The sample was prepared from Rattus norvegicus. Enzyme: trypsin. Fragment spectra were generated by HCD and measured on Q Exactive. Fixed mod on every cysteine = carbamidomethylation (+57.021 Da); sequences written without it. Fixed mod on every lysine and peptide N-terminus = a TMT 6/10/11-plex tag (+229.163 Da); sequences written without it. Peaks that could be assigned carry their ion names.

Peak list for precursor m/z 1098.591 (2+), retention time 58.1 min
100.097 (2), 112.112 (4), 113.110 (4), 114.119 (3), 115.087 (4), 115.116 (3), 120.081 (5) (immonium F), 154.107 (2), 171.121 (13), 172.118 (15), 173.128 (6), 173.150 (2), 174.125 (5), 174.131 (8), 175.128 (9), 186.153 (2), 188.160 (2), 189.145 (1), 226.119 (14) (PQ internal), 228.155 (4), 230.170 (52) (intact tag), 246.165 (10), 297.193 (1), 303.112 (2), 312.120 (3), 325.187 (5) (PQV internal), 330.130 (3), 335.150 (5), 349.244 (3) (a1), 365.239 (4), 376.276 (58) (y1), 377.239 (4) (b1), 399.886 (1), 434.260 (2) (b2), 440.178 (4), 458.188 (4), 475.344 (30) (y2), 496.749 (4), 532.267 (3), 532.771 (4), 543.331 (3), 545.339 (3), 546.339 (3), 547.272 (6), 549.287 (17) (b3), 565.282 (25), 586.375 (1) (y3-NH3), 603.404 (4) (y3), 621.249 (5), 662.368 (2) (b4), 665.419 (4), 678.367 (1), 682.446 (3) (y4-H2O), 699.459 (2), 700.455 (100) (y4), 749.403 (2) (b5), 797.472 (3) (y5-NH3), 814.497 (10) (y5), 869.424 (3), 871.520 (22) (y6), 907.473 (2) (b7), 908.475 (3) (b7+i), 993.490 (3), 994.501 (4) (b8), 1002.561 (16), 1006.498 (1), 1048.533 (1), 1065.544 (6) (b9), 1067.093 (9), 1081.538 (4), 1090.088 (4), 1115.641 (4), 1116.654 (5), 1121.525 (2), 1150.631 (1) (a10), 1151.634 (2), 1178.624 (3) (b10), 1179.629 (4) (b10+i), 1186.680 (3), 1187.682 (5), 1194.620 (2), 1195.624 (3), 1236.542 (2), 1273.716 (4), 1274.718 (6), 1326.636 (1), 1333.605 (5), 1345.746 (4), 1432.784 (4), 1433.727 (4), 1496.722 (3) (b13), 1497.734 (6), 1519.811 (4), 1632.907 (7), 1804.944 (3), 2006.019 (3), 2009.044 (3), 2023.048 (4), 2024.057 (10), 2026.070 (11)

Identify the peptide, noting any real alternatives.
1. FGDLSSASAIM(ox)GNPQVK - confident

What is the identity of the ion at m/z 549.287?
At m/z 549.287: b3, corresponding to the first 3 residues (FGD), charge 1+.

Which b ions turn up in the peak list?
b1, b2, b3, b4, b5, b7, b8, b9, b10 and b13.